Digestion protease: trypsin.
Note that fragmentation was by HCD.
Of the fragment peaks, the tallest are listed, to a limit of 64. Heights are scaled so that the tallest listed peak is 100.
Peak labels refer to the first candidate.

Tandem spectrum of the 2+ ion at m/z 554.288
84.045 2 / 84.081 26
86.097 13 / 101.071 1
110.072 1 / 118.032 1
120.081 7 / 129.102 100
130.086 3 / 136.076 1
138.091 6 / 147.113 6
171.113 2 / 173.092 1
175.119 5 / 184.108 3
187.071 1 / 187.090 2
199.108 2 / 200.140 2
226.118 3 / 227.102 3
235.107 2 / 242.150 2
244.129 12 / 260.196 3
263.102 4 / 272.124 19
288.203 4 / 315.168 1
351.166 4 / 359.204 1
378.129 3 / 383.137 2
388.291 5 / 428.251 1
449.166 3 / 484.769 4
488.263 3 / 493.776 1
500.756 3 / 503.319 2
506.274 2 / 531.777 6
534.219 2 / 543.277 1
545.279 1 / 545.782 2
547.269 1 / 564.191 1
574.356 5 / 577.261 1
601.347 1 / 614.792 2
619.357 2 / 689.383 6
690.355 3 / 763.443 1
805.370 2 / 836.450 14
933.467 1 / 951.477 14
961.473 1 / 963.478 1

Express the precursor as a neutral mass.
The calculation (m/z − 1.00728) × 2 returns 1106.561 Da.

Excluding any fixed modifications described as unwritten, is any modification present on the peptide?
Yes, specifically carbamidomethylation on the N-terminus.

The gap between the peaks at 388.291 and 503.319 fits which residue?
The step is 115.028; aspartate (D) has residue mass 115.027 and matches it.

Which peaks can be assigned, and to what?
147.113	y1
260.196	y2
388.291	y3
503.319	y4
574.356	y5
689.383	y6
836.450	y7
951.477	y8
272.124	b2
534.219	b4
130.086	y1-NH3
933.467	y8-H2O
129.102	a1
244.129	a2
545.279	parent-H2O^2+
187.071	int. DA
235.107	int. DF-CO
263.102	int. DF
315.168	int. ADK
378.129	int. DFD
428.251	int. ADKL
449.166	int. DFDA
84.081	K-NH3 immonium
86.097	L/I immonium
120.081	F immonium

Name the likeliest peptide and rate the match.
[+57.0215]-VDFDADKLK (85%)